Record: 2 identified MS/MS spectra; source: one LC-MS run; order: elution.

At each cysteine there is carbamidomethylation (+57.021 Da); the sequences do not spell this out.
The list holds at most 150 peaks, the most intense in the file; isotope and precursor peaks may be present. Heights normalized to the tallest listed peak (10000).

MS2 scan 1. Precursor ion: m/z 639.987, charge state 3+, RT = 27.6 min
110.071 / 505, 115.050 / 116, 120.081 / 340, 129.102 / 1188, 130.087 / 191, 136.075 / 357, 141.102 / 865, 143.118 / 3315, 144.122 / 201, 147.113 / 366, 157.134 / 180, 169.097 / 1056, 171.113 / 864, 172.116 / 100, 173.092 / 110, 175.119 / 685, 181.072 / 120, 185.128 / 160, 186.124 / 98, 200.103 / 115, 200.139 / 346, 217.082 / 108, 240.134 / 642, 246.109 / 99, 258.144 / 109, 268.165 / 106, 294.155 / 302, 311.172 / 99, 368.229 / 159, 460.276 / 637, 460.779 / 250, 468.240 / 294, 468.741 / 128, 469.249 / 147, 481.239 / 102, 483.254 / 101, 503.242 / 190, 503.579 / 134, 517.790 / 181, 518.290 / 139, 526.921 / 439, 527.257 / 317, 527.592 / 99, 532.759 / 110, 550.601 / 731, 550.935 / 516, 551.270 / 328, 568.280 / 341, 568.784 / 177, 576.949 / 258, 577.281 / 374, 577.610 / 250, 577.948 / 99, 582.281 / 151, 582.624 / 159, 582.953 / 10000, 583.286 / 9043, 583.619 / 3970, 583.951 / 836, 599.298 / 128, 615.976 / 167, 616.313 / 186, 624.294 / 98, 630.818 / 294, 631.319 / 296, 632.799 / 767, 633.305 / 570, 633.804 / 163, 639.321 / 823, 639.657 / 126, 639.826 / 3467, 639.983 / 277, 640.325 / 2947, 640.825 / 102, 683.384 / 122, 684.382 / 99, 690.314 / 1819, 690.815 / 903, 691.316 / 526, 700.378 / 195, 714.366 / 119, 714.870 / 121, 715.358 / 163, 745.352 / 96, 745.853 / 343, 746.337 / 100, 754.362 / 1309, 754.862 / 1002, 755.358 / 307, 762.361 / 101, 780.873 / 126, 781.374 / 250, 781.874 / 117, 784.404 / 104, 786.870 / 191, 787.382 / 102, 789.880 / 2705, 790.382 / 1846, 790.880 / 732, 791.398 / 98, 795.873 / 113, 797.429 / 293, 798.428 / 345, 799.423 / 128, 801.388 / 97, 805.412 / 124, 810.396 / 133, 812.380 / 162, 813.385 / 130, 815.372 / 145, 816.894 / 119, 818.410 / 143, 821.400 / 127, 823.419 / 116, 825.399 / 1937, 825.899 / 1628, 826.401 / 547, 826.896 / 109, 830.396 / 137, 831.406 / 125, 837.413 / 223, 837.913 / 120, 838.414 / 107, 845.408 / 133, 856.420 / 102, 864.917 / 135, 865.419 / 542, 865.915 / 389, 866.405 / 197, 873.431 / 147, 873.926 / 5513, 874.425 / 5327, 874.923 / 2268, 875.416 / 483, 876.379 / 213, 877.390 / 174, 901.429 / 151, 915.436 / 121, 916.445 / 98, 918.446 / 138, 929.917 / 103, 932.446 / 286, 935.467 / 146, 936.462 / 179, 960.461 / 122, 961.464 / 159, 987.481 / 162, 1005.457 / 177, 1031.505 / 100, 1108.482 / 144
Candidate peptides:
1) AVPAAKDEAESMSGLRER isolated at M+1 0.99
Species: Mus musculus
Order not fixed by the main ion series: S11-E17
Annotation: y1 at 175.119; y8 at 935.467; y8^2+ at 468.240; y9^2+ at 532.759; y10^2+ at 568.280; y11^2+ at 632.799; y12^2+ at 690.314; y13^2+ at 754.362; y14^2+ at 789.880; y15^2+ at 825.399; y15^3+ at 550.601; y16^2+ at 873.926; y16^3+ at 582.953; y17^3+ at 615.976; b2 at 171.113; b3 at 268.165; y6-NH3 at 700.378; y8-NH3 at 918.446; y13-H2O^2+ at 745.352; y13-NH3^2+ at 745.853; y14-H2O^2+ at 780.873; y14-NH3^2+ at 781.374; y16-H2O^2+ at 864.917; y16-NH3^2+ at 865.419; a2 at 143.118; precursor^3+ at 639.657; int. PA-CO at 141.102; int. PA at 169.097; int. AK at 200.139; int. ES at 217.082; int. PAA at 240.134; int. SGL at 258.144; int. PAAK at 368.229; int. PAAKD at 483.254; a2 isotope at 144.122; b2 isotope at 172.116; y8^2+ isotope at 468.741; y15^3+ isotope at 550.935; y15^3+ 2nd isotope at 551.270; y10^2+ isotope at 568.784; y16^3+ isotope at 583.286; y16^3+ 2nd isotope at 583.619; y16^3+ 3rd isotope at 583.951; y17^3+ isotope at 616.313; y11^2+ isotope at 633.305; y11^2+ 2nd isotope at 633.804; y12^2+ isotope at 690.815; y12^2+ 2nd isotope at 691.316; y13^2+ isotope at 754.862; y13^2+ 2nd isotope at 755.358; y14-NH3^2+ isotope at 781.874; y14^2+ isotope at 790.382; y14^2+ 2nd isotope at 790.880; y15^2+ isotope at 825.899; y15^2+ 2nd isotope at 826.401; y15^2+ 3rd isotope at 826.896; y16-NH3^2+ isotope at 865.915; y16^2+ isotope at 874.425; y16^2+ 2nd isotope at 874.923

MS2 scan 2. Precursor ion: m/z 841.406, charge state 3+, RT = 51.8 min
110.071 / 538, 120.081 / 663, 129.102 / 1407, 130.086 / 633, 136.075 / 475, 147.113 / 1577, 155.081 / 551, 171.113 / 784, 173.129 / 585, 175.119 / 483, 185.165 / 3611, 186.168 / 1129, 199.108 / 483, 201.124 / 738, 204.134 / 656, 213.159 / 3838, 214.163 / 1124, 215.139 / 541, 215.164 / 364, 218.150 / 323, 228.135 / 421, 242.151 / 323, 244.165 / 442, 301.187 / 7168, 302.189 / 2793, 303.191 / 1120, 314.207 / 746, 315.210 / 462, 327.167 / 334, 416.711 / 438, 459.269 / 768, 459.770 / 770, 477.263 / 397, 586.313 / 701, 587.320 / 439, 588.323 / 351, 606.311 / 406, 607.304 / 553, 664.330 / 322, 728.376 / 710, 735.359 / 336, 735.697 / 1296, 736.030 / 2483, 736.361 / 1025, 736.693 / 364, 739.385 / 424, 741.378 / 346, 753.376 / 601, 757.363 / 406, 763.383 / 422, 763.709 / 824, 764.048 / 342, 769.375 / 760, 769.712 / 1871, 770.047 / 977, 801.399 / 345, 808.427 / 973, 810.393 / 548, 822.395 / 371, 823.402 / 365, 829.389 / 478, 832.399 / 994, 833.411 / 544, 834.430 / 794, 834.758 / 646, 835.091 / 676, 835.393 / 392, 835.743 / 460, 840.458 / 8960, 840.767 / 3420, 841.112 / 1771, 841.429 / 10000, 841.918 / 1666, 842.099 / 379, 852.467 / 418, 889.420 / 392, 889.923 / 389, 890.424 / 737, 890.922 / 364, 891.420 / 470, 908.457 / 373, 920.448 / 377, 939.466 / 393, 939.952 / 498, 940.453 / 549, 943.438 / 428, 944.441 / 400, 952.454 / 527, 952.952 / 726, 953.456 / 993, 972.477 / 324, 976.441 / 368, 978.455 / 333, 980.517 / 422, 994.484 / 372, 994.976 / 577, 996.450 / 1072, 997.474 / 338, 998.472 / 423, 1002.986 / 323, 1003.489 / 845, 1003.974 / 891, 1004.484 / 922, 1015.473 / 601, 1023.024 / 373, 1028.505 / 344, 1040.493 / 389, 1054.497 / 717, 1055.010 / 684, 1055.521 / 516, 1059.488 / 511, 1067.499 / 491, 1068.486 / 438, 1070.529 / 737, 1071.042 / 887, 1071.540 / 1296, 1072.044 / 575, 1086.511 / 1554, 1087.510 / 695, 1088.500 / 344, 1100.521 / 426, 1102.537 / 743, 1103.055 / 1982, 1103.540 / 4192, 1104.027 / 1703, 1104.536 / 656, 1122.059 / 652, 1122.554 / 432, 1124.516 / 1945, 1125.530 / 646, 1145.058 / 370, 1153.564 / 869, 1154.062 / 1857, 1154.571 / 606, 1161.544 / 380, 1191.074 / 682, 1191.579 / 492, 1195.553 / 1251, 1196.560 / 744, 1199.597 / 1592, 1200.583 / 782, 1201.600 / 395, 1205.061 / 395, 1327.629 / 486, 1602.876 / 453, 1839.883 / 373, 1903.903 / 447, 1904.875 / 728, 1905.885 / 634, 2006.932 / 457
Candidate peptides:
1) LSELDDRADALQAGAS(fo)QFETSAAK 0.85
2) anything else 0.15
Order not fixed by the main ion series: E3-L4, D5-R7, A8-D9, S16-Q17, T20-A22
Annotation: y1 at 147.113; y2 at 218.150; y5 at 477.263; y6 at 606.311; y7 at 753.376; y9 at 996.450; y10 at 1067.499; y11 at 1124.516; y12 at 1195.553; y20^2+ at 1040.493; y22^2+ at 1161.544; y23^2+ at 1205.061; b2 at 201.124; b7 at 829.389; b9 at 1015.473; b10 at 1086.511; b11 at 1199.597; b12 at 1327.629; b12^2+ at 664.330; y1-H2O at 129.102; y1-NH3 at 130.086; y7-H2O at 735.359; y9-H2O at 978.455; b9-H2O at 997.474; b10-H2O at 1068.486; a2 at 173.129; precursor-H2O^3+ at 835.393; precursor-NH3^3+ at 835.743; immonium F at 120.081; b9-H2O isotope at 998.472; b10 isotope at 1087.510; y12 isotope at 1196.560

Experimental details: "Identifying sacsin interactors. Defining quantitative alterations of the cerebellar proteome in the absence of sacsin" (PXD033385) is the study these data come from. Species listed for the study: Homo sapiens and Mus musculus. Recorded for this sample: strain: C57BL/6; material: cerebellum; genotype: wild type; extract: whole tissue lysate (8 M urea); method: Orbitrap Exploris 480. Protein cleavage by trypsin. Ion dissociation was performed by HCD.